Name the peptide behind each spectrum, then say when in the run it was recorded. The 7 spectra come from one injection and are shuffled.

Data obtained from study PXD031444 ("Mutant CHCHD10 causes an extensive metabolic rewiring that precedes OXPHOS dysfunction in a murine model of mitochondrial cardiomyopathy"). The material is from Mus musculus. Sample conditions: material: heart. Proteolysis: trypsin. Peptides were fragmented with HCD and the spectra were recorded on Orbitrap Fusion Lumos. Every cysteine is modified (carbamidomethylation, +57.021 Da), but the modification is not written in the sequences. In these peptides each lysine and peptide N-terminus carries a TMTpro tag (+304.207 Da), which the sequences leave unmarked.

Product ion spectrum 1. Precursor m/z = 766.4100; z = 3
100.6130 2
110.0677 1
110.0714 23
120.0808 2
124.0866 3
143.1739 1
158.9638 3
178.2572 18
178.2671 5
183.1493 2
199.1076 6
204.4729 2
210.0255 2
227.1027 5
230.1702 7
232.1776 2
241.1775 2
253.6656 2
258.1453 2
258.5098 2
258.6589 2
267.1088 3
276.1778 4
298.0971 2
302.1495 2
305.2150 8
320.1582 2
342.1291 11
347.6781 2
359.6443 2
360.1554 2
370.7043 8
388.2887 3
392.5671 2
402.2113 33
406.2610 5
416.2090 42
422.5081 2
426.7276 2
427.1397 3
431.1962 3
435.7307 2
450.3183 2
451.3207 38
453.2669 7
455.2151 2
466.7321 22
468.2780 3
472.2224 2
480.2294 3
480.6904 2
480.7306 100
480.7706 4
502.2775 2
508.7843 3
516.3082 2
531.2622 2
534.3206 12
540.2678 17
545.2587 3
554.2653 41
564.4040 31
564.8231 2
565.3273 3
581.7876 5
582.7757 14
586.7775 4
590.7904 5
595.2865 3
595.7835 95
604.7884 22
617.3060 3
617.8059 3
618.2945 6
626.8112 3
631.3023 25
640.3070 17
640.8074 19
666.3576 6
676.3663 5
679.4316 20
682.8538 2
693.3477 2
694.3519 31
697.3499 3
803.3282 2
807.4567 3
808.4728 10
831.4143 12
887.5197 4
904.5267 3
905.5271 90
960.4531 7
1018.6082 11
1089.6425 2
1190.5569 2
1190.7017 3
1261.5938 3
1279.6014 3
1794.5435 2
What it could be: {"TQCHEFTALPEDLK": 0.99}
Annotated peaks: {"451.3207": "y1", "564.4040": "y2", "679.4316": "y3", "808.4728": "y4", "905.5271": "y5", "453.2669": "y5++", "1018.6082": "y6", "1089.6425": "y7", "1190.7017": "y8", "406.2610": "b1", "534.3206": "b2", "694.3519": "b3", "831.4143": "b4", "416.2090": "b4++", "960.4531": "b5", "480.7306": "b5++", "554.2653": "b6++", "604.7884": "b7++", "1279.6014": "b8", "640.3070": "b8++", "887.5197": "y5-H2O", "516.3082": "b2-H2O", "545.2587": "b6-H2O++", "1190.5569": "b7-H2O", "595.7835": "b7-H2O++", "1261.5938": "b8-H2O", "631.3023": "b8-H2O++", "666.3576": "a3", "199.1076": "internal-PE-CO", "227.1027": "internal-PE", "267.1088": "internal-HE", "298.0971": "internal-CH", "302.1495": "internal-FTA-H2O", "320.1582": "internal-FTA", "342.1291": "internal-PED", "427.1397": "internal-CHE", "455.2151": "internal-LPED", "110.0714": "Imm-H", "120.0808": "Imm-F", "305.2150": "whole tag", "640.8074": "b8++ M+1"}
RT: 58.6 min

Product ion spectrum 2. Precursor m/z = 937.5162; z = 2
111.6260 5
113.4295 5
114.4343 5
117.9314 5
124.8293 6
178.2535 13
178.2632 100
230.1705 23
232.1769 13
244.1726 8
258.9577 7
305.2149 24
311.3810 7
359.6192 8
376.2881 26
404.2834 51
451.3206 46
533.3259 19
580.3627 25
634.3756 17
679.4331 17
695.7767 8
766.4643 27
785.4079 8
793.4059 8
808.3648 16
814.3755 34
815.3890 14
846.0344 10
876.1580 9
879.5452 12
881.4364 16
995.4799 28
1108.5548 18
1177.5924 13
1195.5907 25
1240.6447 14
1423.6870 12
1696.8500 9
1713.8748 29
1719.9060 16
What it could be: {"VETSCNLSVEK": 0.99}
Annotated peaks: {"451.3206": "y1", "580.3627": "y2", "679.4331": "y3", "766.4643": "y4", "879.5452": "y5", "1240.6447": "y8", "404.2834": "b1", "533.3259": "b2", "634.3756": "b3", "881.4364": "b5", "995.4799": "b6", "1108.5548": "b7", "1195.5907": "b8", "1177.5924": "b8-H2O", "376.2881": "a1", "305.2149": "whole tag"}
RT: 45.0 min

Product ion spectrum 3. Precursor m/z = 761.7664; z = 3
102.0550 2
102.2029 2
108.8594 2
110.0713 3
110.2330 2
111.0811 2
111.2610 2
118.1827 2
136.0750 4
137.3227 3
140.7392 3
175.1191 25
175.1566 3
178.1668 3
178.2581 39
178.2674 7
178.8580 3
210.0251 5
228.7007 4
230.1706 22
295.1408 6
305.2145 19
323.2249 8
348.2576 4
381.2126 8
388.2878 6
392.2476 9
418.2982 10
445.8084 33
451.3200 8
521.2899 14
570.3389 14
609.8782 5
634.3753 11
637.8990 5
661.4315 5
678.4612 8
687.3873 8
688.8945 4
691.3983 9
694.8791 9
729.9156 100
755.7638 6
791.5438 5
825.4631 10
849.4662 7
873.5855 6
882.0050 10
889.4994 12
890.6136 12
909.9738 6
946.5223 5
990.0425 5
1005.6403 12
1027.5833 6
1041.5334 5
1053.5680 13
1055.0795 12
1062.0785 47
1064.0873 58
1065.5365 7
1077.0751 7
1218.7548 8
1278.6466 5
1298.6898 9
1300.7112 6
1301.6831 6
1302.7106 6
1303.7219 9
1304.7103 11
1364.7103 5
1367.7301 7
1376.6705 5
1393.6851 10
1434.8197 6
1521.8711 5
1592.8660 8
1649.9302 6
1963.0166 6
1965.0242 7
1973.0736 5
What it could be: {"SELGASSENVDVIAKR": 0.99}
Annotated peaks: {"175.1191": "y1", "678.4612": "y3", "791.5438": "y4", "890.6136": "y5", "445.8084": "y5++", "1005.6403": "y6", "1218.7548": "y8", "609.8782": "y8++", "1434.8197": "y10", "1521.8711": "y11", "1649.9302": "y13", "825.4631": "y13++", "882.0050": "y14++", "946.5223": "y15++", "392.2476": "b1", "521.2899": "b2", "634.3753": "b3", "691.3983": "b4", "849.4662": "b6", "1065.5365": "b8", "1278.6466": "b10", "1393.6851": "b11", "1055.0795": "b15++", "661.4315": "y3-NH3", "873.5855": "y5-NH3", "1376.6705": "b11-NH3", "755.7638": "prec-H2O+++", "102.0550": "Imm-E", "305.2145": "whole tag"}
RT: 48.0 min

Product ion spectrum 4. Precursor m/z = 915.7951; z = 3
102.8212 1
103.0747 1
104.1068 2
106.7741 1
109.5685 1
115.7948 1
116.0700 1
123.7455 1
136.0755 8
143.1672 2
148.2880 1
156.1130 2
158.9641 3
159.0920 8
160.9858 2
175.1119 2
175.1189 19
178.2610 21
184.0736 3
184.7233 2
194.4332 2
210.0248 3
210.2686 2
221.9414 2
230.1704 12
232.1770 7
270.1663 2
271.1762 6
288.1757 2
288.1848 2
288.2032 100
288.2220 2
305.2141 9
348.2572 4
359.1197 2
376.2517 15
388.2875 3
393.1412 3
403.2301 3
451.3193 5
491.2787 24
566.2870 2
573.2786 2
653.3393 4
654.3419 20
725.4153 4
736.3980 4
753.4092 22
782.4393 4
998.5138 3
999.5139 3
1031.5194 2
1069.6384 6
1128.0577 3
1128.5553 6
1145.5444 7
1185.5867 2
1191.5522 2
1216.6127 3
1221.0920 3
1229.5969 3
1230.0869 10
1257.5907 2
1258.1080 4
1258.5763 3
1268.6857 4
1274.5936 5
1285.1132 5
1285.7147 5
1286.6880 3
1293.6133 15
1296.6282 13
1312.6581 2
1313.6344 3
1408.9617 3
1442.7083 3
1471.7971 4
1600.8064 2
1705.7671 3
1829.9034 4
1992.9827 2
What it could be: {"ADYVYNDEWSESKFDIR": 0.99}
Annotated peaks: {"175.1189": "y1", "288.2032": "y2", "403.2301": "y3", "1069.6384": "y6", "1285.7147": "y8", "1471.7971": "y9", "736.3980": "y9++", "1600.8064": "y10", "1829.9034": "y12", "1992.9827": "y13", "1128.0577": "y15++", "1185.5867": "y16++", "376.2517": "b1", "491.2787": "b2", "654.3419": "b3", "753.4092": "b4", "1145.5444": "b7", "1274.5936": "b8", "1229.5969": "b15++", "271.1762": "y2-NH3", "1268.6857": "y8-NH3", "1221.0920": "b15-NH3++", "348.2572": "a1", "725.4153": "a4", "359.1197": "internal-NDE", "393.1412": "internal-YND", "782.4393": "internal-SKFD", "136.0755": "Imm-Y", "159.0920": "Imm-W", "305.2141": "whole tag", "1128.5553": "y15++ M+1"}
RT: 71.2 min

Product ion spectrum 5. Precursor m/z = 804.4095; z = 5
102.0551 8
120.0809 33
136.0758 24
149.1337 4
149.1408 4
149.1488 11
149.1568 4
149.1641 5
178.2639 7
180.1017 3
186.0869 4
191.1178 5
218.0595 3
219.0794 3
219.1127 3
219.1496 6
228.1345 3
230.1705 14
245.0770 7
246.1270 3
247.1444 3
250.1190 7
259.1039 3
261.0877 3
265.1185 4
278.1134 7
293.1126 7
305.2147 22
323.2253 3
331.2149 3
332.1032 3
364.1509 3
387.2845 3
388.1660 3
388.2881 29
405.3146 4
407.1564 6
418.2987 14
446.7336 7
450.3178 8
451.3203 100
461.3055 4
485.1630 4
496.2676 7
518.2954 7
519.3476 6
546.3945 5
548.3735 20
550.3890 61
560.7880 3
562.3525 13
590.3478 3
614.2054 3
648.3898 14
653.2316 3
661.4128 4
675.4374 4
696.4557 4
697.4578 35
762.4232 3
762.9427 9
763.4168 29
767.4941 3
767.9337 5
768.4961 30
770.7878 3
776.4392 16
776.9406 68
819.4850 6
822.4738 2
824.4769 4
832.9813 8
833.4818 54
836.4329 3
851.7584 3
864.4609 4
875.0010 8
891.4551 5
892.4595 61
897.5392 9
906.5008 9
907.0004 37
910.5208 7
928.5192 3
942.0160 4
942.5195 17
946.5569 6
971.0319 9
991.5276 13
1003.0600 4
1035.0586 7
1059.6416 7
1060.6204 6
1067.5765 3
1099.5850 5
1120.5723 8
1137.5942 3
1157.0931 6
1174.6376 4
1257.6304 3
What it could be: {"LTEDEVEKLM[Oxidation]AGQEDSNGCINYEAFVK": 0.99}
Annotated peaks: {"451.3203": "y1", "550.3890": "y2", "697.4578": "y3", "768.4961": "y4", "897.5392": "y5", "1174.6376": "y7", "418.2987": "b1", "519.3476": "b2", "648.3898": "b3", "763.4168": "b4", "892.4595": "b5", "991.5276": "b6", "1120.5723": "b7", "776.9406": "b8++", "833.4818": "b9++", "907.0004": "b10++", "942.5195": "b11++", "971.0319": "b12++", "1035.0586": "b13++", "1099.5850": "b14++", "1157.0931": "b15++", "1257.6304": "b17++", "767.9337": "b8-H2O++", "824.4769": "b9-H2O++", "864.4609": "a5", "186.0869": "internal-GQ", "191.1178": "internal-AF-CO", "218.0595": "internal-GC", "219.0794": "internal-M[Oxidation]A", "219.1127": "internal-AF", "219.1496": "internal-FV-CO", "228.1345": "internal-IN", "245.0770": "internal-ED", "247.1444": "internal-FV", "250.1190": "internal-NY-CO", "259.1039": "internal-SNG", "265.1185": "internal-YE-CO", "278.1134": "internal-NY", "293.1126": "internal-YE", "332.1032": "internal-NGC", "364.1509": "internal-YEA", "388.1660": "internal-CIN", "407.1564": "internal-NYE", "546.3945": "internal-KL", "562.3525": "internal-EK", "675.4374": "internal-EKL", "822.4738": "internal-EKLM[Oxidation]", "102.0551": "Imm-E", "120.0809": "Imm-F", "136.0758": "Imm-Y", "305.2147": "whole tag"}
RT: 83.2 min

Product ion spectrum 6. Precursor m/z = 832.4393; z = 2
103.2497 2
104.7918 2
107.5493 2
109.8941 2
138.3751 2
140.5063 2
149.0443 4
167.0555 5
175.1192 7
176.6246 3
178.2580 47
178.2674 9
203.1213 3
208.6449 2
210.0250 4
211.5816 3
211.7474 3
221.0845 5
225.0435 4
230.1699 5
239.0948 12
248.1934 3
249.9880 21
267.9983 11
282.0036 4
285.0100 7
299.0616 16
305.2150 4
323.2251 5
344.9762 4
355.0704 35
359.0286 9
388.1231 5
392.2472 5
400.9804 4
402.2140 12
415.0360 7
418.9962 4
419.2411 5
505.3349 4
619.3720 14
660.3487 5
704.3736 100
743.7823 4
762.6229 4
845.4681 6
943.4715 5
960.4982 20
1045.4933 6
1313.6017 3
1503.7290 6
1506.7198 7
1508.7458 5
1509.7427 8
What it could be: {"SLNPEDPSTPFR": 0.99}
Annotated peaks: {"175.1192": "y1", "419.2411": "y3", "704.3736": "y6", "1045.4933": "y9", "392.2472": "b1", "505.3349": "b2", "619.3720": "b3", "845.4681": "b5", "960.4982": "b6", "402.2140": "y3-NH3", "943.4715": "b6-NH3", "305.2150": "whole tag"}
RT: 49.6 min

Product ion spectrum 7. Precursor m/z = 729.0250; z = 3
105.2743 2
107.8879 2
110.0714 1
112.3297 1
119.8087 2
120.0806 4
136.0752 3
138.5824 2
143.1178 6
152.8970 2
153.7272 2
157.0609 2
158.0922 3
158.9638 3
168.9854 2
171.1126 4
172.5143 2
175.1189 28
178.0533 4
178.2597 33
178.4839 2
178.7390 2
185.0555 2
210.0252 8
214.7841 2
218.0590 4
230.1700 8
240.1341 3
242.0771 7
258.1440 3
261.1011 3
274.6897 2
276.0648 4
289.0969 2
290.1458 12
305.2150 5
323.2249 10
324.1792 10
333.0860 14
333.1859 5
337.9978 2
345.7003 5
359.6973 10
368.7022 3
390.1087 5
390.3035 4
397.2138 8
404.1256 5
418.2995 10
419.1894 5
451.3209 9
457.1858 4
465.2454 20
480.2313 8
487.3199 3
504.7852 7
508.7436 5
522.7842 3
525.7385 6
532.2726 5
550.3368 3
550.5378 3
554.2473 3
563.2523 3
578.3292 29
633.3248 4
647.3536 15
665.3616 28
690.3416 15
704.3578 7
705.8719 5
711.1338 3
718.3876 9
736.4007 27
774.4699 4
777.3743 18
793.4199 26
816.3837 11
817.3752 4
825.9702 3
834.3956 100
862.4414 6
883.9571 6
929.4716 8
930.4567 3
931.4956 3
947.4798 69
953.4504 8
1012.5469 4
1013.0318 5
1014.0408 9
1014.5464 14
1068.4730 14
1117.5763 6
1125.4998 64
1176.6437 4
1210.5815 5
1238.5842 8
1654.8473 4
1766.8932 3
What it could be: {"CLSAGCDGILGSGTLEDR": 0.99}
Annotated peaks: {"175.1189": "y1", "290.1458": "y2", "419.1894": "y3", "532.2726": "y4", "633.3248": "y5", "690.3416": "y6", "777.3743": "y7", "834.3956": "y8", "947.4798": "y9", "1117.5763": "y11", "465.2454": "b1", "578.3292": "b2", "665.3616": "b3", "736.4007": "b4", "793.4199": "b5", "953.4504": "b6", "1068.4730": "b7", "1125.4998": "b8", "1238.5842": "b9", "158.0922": "y1-NH3", "816.3837": "y8-H2O", "817.3752": "y8-NH3", "929.4716": "y9-H2O", "930.4567": "y9-NH3", "647.3536": "b3-H2O", "718.3876": "b4-H2O", "550.3368": "a2", "1210.5815": "a9", "143.1178": "internal-GI-CO", "171.1126": "internal-GI", "218.0590": "internal-GC", "240.1341": "internal-LGS-H2O", "258.1440": "internal-LGS", "276.0648": "internal-CD", "289.0969": "internal-AGC", "333.0860": "internal-GCD", "390.1087": "internal-GCDG", "404.1256": "internal-AGCD", "305.2150": "whole tag"}
RT: 61.3 min